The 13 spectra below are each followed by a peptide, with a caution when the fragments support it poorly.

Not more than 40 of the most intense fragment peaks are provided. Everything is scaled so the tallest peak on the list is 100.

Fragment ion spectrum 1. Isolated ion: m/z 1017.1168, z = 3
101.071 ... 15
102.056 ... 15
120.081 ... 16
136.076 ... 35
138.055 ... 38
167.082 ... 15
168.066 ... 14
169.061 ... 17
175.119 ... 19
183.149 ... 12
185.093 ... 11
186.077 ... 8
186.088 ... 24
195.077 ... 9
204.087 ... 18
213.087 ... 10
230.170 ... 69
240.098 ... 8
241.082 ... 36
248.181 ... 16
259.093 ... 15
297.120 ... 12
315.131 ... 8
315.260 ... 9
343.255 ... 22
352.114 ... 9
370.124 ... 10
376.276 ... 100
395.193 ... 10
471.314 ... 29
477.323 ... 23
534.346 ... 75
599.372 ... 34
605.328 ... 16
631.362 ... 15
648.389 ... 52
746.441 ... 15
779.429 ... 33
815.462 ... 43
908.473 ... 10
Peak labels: no ion series assigned
Candidate: unassigned

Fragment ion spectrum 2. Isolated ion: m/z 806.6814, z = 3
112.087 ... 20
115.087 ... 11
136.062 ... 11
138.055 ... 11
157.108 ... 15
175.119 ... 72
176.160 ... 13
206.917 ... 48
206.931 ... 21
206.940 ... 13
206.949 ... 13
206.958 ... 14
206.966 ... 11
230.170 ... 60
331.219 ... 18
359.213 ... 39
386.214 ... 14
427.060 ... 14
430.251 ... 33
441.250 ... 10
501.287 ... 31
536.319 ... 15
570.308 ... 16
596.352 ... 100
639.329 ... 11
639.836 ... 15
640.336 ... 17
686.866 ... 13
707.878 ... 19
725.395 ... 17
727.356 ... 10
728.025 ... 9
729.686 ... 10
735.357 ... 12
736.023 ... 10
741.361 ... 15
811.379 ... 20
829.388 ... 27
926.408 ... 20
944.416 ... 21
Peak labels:
175.119  y_1 +R
596.352  y_5
725.395  y_6 +E
441.250  y_7 2+ +R
359.213  b_1 +(tmt)-E
430.251  b_2 +A
501.287  b_3 +A
157.108  y_1-H2O
639.836  y_11-H3PO4 2+
570.308  b_4-H3PO4
829.388  b_7-H3PO4
944.416  b_8-H3PO4
331.219  a_1
112.087  imm R-NH3
230.170  whole tag
640.336  y_11-H3PO4 2+ isotope
Candidate: (tmt)-EAAS(ph)SGDDS(ph)GRDREPPVQR (0.60); (tmt)-EAASS(ph)GDDS(ph)GRDREPPVQR (0.35)
The fragments leave the site open.

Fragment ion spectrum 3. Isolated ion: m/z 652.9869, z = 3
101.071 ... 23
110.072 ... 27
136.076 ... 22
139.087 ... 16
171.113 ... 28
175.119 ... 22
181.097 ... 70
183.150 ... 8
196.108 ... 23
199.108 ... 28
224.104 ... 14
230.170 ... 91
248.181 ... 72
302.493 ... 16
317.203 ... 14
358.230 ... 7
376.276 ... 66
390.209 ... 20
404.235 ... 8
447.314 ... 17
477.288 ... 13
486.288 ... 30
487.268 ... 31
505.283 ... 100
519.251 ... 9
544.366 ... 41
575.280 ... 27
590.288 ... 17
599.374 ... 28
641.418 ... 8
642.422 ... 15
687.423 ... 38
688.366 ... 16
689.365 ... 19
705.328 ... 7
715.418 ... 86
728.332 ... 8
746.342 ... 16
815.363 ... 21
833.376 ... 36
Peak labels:
175.119  y_1 +R
390.209  y_3 +NT
519.251  y_4 +E
590.288  y_5 +A
317.203  b_1 +(tmt)-S
404.235  b_2 +S
505.283  b_3 +T
715.418  b_5 +PL
746.342  y_7-H3PO4
833.376  y_8-H3PO4
487.268  b_3-H2O
477.288  a_3
687.423  a_5
230.170  whole tag
Candidate: (tmt)-SSTPLPTISSS(ph)AENTR (0.50); (tmt)-SSTPLPTISS(ph)SAENTR (0.45); (tmt)-SSTPLPTIS(ph)SSAENTR (0.05)
The fragments leave the site open.

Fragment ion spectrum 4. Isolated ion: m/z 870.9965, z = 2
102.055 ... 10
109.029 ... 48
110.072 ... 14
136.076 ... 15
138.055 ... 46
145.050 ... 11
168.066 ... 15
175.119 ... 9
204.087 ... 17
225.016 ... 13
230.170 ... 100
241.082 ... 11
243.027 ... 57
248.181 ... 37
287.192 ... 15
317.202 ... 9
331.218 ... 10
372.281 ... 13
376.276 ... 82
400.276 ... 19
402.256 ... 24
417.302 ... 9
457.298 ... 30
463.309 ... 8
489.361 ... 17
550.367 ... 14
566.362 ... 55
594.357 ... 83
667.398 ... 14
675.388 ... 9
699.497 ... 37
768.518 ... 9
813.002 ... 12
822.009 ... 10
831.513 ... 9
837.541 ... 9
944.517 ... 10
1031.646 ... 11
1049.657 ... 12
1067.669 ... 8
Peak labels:
376.276  y_1 +K(tmt)
489.361  y_2 +L
699.497  y_4 +PL
287.192  b_1 +(tmt)-G
400.276  b_2 +L
457.298  b_3 +G
594.357  b_4 +H
768.518  y_5-H3PO4
1049.657  y_8-H3PO4
944.517  b_8-H3PO4
372.281  a_2
566.362  a_4
822.009  p-H3PO4 2+
110.072  imm H
230.170  whole tag
Candidate: (tmt)-GLGHPPSS(ph)PLLK(tmt) (0.90); (tmt)-GLGHPPS(ph)SPLLK(tmt) (0.10)
The fragments leave the site open.
Chemical formula: C71[13C]8H132N17[15N]2O22P
Calculated monoisotopic mass: 1739.9741 Da
Share of listed intensity explained: 54%
Cleavages seen: 7 of 11
Order not fixed by the main ion series: P5-S8, P9-L10

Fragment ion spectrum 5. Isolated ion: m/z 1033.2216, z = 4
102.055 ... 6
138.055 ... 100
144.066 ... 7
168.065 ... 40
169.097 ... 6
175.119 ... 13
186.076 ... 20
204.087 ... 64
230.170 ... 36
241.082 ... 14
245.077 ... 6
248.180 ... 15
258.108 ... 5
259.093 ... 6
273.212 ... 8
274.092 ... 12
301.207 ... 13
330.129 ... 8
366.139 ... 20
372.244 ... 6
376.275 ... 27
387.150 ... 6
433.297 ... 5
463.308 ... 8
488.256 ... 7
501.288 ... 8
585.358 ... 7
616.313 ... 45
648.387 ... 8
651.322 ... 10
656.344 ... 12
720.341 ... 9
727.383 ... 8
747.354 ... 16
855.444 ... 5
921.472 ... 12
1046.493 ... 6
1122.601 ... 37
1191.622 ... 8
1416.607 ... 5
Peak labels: no ion series assigned
Candidate: no reliable match

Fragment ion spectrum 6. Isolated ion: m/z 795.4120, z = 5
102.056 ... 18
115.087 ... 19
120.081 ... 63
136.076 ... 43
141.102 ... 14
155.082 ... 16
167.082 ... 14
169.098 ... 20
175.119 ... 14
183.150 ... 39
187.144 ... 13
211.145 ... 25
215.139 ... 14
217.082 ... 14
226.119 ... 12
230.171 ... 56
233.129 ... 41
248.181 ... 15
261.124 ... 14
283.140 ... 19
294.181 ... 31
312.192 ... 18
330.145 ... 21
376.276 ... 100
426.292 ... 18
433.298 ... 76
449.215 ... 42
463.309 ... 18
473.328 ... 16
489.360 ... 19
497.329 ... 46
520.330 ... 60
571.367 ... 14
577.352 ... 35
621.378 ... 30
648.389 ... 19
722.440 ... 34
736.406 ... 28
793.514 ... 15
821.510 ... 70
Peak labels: no ion series assigned
Candidate: not identified

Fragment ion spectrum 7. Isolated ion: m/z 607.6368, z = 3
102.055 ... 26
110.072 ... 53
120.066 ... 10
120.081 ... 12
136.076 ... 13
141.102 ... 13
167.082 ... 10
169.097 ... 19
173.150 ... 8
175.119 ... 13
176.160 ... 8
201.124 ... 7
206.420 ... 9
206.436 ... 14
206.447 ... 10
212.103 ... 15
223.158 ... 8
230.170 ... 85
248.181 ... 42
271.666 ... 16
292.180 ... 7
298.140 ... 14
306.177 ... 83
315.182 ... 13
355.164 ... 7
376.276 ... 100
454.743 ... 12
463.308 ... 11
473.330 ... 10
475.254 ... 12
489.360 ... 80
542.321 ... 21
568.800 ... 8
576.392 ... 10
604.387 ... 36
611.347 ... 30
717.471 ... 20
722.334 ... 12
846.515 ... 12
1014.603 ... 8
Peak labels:
376.276  y_1 +K(tmt)
489.360  y_2 +L
604.387  y_3 +D
717.471  y_4 +L
846.515  y_5 +E
1014.603  y_7 +PA
542.321  b_3-H3PO4
271.666  b_3-H3PO4 2+
355.164  b_4-H3PO4 2+
298.140  int. PAE
102.055  imm E
230.170  whole tag
Candidate: (tmt)-RSS(ph)S(ph)PAELDLK(tmt) (0.70); (tmt)-RS(ph)SS(ph)PAELDLK(tmt) (0.25)
The fragments leave the site open.

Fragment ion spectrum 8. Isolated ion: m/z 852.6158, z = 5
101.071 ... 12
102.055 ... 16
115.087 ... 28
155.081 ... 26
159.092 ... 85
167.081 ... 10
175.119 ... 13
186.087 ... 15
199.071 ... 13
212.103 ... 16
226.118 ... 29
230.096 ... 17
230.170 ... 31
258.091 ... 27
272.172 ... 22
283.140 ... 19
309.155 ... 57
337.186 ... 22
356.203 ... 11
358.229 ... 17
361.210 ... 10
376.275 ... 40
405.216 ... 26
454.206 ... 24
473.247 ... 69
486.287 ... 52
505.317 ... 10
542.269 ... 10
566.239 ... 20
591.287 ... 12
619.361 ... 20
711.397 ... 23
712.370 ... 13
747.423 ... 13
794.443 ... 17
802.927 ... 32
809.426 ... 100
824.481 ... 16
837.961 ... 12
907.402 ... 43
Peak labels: no ion series assigned
Candidate: unidentified

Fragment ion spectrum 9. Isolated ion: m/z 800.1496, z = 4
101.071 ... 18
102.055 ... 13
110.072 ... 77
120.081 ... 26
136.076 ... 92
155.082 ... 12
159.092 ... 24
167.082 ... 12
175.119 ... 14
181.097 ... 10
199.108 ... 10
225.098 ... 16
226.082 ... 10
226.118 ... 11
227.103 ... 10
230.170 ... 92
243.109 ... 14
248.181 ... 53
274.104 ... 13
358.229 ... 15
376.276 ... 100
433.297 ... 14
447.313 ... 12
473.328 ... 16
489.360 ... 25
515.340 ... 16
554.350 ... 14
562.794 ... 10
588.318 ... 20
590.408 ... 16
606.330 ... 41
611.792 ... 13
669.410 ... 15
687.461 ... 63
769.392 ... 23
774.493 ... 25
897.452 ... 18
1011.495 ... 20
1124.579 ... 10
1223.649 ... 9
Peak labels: no ion series assigned
Candidate: no reliable match

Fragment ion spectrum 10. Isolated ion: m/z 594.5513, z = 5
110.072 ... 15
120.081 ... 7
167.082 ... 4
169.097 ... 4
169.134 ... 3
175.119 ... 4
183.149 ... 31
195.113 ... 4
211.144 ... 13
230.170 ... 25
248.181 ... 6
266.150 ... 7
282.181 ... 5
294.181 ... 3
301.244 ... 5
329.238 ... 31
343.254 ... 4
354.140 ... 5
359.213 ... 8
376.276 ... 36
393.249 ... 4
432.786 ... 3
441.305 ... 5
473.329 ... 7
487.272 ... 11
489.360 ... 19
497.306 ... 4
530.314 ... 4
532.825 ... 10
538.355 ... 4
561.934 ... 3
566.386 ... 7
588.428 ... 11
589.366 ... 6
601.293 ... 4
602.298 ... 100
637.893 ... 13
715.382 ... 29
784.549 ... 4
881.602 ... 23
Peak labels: no ion series assigned
Candidate: no confident match

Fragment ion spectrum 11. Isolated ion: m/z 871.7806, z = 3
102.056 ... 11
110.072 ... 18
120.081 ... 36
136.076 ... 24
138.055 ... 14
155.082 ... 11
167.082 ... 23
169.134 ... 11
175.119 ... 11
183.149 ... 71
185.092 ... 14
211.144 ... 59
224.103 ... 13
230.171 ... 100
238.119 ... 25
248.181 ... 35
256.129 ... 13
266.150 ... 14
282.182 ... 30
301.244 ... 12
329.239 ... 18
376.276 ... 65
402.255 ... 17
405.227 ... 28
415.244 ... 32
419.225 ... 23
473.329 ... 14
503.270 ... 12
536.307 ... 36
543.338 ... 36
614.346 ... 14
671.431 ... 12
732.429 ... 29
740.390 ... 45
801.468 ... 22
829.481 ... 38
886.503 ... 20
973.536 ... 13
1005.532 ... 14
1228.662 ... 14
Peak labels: no ion series assigned
Candidate: none found

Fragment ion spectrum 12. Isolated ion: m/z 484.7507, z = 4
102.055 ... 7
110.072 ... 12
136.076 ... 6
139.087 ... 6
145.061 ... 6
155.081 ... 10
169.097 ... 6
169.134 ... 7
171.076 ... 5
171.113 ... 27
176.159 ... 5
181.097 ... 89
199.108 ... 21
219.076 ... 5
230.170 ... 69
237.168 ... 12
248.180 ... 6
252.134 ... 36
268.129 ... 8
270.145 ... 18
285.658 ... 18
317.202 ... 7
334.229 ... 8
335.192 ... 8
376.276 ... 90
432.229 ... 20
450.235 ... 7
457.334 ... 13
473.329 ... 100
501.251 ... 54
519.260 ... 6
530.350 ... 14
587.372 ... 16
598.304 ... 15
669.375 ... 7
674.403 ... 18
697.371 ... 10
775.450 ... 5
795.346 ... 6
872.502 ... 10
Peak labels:
376.276  y_1 +K(tmt)
473.329  y_2 +P
237.168  y_2 2+
530.350  y_3 +G
587.372  y_4 +G
674.403  y_5 +S
775.450  y_6 +T
872.502  y_7 +P
335.192  y_12 4+
317.202  b_1 +(tmt)-S
432.229  b_2 +D
795.346  b_5 +S(ph)PV
501.251  b_3-H3PO4
598.304  b_4-H3PO4
697.371  b_5-H3PO4
145.061  int. SG
155.081  int. GP
169.097  int. AP
171.113  int. PT-CO
181.097  int. PT-H2O
199.108  int. PT
252.134  int. PTA-H2O
270.145  int. PTA
230.170  whole tag
Candidate: (tmt)-SDS(ph)PVPTAPTSGGPK(tmt) (0.95)
Chemical formula: C75[13C]8H137N18[15N]2O30P
Calculated monoisotopic mass: 1934.9756 Da
Share of listed intensity explained: 84%
Cleavages seen: 11 of 14
Order not fixed by the main ion series: P4-V5, P6-A8

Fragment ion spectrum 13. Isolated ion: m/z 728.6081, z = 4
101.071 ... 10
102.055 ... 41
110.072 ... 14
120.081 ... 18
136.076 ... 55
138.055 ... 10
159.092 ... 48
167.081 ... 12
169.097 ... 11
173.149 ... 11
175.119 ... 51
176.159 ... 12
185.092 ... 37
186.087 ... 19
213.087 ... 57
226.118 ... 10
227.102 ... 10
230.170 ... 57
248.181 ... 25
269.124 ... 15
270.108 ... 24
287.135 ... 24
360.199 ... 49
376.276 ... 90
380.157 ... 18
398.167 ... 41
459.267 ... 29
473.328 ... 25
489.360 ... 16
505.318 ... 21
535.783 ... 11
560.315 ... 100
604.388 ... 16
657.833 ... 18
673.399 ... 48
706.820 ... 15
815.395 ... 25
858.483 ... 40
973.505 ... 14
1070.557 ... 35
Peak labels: no ion series assigned
Candidate: no reliable match

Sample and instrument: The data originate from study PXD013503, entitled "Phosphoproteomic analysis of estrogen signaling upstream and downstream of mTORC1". This sample is of Homo sapiens origin. Cells digested with trypsin, TMT-labelled, phosphopeptide-enriched and fractionated; LC-MS/MS on a Q Exactive. Which instrument? Q Exactive.